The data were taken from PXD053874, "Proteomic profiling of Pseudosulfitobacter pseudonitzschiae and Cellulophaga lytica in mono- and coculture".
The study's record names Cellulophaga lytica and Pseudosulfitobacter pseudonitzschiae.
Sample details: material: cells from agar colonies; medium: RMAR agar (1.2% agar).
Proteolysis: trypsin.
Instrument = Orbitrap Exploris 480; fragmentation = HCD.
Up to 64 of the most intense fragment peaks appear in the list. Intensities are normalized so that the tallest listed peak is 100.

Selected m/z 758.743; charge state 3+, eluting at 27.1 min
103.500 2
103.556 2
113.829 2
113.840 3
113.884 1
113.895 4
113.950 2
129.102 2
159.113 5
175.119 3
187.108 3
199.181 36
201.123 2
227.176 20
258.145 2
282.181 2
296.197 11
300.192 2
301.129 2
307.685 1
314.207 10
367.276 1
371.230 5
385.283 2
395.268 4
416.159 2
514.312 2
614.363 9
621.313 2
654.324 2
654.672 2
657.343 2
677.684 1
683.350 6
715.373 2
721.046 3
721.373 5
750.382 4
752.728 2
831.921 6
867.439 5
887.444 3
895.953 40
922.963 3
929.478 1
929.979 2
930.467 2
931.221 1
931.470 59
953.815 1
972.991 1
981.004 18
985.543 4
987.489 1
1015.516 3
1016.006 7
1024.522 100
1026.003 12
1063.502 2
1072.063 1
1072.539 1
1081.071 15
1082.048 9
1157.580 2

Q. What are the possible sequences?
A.
1. ILSVAGAYWRGDENKPQLTR (confidence 99%)

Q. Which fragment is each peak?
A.
y(18)^2+	1024.52
y(16)^2+	931.47
y(15)^2+	895.95
a(2)	199.18
b(2)	227.18
y(17)^2+	981.00
y(19)^2+	1081.07
b(3)-18	296.20
b(3)	314.21
y(5)	614.36
y(18)-17^2+	1016.01
y(13)^2+	831.92
y(18)^3+	683.35
y(14)^2+	867.44
internal-LSVA	371.23
internal-SV-28	159.11
y(12)^2+	750.38
y(8)	985.54
b(4)-18	395.27
y(18)-18^2+	1015.52
y(16)-17^2+	922.96
y(19)^3+	721.05
y(1)	175.12
y(15)-17^2+	887.44
internal-SV	187.11
internal-LSV-18	282.18
prec-18^3+	752.73
internal-SVA	258.15
internal-LS	201.12
y(11)^2+	657.34
internal-LSV	300.19
y(10)	1157.58
y(5)^2+	307.69
y(19)-18^2+	1072.06
y(19)-17^2+	1072.54